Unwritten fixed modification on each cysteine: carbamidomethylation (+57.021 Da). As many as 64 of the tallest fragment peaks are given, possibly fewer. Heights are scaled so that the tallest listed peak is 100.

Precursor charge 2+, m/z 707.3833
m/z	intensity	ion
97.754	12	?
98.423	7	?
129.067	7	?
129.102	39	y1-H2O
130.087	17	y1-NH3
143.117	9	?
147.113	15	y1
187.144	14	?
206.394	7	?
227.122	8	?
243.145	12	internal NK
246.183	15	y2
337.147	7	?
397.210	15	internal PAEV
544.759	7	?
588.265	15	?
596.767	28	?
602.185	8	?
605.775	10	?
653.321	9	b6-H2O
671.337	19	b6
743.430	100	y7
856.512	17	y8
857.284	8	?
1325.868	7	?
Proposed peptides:
* EGENKIPAEVTVK (prob. 90%)
Mods: none
Formula: C61H104N16O22
Mass error: +0.7 ppm
Backbone bonds with an ion: 4 of 12
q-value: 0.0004
Protein match: alpha-L-fucosidase (Fjoh_2040, A5FIA5)
Residues: 427-439
Species: Flavobacterium johnsoniae

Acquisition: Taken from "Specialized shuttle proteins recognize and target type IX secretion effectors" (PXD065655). Sample origin: Flavobacterium johnsoniae. Recorded for this sample: strain: CJ1827 (streptomycin-resistant derivative of ATCC 17061); material: cell lysate; medium: Casitone Yeast Extract (CYE); extract: anti-GFP co-immunoprecipitation after DSSO cross-linking. The protease used was trypsin. Spectra were acquired on Q Exactive Plus. The software merged each recognised isotope cluster into one peak at charge 1.